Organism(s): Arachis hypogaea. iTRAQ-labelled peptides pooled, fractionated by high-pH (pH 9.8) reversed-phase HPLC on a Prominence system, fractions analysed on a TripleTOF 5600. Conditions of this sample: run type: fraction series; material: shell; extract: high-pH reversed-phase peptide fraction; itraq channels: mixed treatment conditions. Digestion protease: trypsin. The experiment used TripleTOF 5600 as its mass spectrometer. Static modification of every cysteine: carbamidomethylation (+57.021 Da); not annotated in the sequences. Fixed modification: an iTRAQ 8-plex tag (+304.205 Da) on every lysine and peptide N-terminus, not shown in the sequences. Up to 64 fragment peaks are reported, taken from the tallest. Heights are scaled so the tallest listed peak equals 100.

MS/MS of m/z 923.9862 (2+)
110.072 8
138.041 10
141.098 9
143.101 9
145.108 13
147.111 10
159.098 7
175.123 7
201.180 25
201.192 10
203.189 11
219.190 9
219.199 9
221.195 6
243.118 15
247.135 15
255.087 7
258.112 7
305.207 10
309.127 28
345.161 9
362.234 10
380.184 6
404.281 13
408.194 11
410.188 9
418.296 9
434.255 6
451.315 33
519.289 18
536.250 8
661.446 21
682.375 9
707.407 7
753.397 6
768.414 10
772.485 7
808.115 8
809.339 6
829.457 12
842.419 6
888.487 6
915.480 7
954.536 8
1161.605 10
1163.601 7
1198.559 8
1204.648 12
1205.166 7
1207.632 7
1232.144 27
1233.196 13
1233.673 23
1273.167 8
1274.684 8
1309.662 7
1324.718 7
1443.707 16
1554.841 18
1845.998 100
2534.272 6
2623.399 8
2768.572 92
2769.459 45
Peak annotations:
404.281 b1
451.315 y1
682.375 b3
753.397 b4
915.480 parent-NH3(2+)
1443.707 y9
Top hit: VDYAYGFFEK - 0.90
Mods: only the fixed ones
Molecular formula: C75[13C]14H127N17[15N]2O23
Error: -10.0 ppm
Share of listed intensity explained: 9%
Backbone bonds with an ion: 4 of 9
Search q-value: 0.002
Protein: 60S ribosomal protein L3 (Ahy_A03g010502, A0A444ZTC6)
Taxon: Arachis hypogaea
Neutral mass: 1845.958 Da
Order not fixed by the main ion series: D2-Y3, Y5-E9